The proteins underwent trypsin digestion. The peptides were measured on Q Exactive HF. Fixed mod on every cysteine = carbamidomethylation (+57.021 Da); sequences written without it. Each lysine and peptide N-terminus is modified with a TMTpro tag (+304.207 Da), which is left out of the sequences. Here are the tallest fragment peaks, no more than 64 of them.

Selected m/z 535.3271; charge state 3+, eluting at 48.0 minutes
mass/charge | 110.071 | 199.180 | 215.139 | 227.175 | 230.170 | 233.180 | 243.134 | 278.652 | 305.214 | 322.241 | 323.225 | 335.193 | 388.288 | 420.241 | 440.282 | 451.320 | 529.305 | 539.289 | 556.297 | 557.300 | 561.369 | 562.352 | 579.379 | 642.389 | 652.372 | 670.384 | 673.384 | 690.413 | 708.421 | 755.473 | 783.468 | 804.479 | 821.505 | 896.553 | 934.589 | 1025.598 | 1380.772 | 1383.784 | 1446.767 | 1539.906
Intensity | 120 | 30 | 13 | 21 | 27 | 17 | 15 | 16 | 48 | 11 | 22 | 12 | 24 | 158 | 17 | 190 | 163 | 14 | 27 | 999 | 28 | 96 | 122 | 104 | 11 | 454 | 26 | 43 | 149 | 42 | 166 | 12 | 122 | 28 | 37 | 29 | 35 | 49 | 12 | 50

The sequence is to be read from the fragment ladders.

The precursor, m/z 535.3271 with charge state 3+, has neutral mass 1602.959 Da.

y series, reading in from the C-terminus, initial value water plus a proton (19.018):
y1 451.320: +432.302 = K(+304.21)
y2 579.379: +128.059 = Q
y3 708.421: +129.042 = E
y4 821.505: +113.084 = L/I
y5 934.589: +113.084 = L/I
MH+ - last y ion: 669.38 = unidentified residues

b ions: N-terminus first, starting mass one proton (1.007):
b1 420.241: +419.234 = D with the terminal +304.21
b2 557.300: +137.059 = H
b3 670.384: +113.084 = L/I
b4 783.468: +113.084 = L/I
b5 896.553: +113.085 = L/I
b6 1025.598: +129.045 = E
From the last b ion up to MH+ less water: 560.36 = a gap (could be K(+304.21) + Q, in either order)

The peptide comes out as DHLLLEQK, calculated mass 1602.959 Da. Telling L from I takes more than these masses.

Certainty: very high, 99%
Assigned peaks: 110.071: imm(H), 199.180: int LL-CO, 215.139: int LE-CO, 227.175: int LL, 243.134: int LE, 305.214: intact tag, 420.241: b1, 451.320: y1, 529.305: a2, 539.289: b2-H2O, 557.300: b2, 561.369: y2-H2O, 562.352: y2-NH3, 579.379: y2, 642.389: a3, 652.372: b3-H2O, 670.384: b3, 690.413: y3-H2O, 708.421: y3, 755.473: a4, 783.468: b4, 804.479: y4-NH3, 821.505: y4, 896.553: b5, 934.589: y5, 1025.598: b6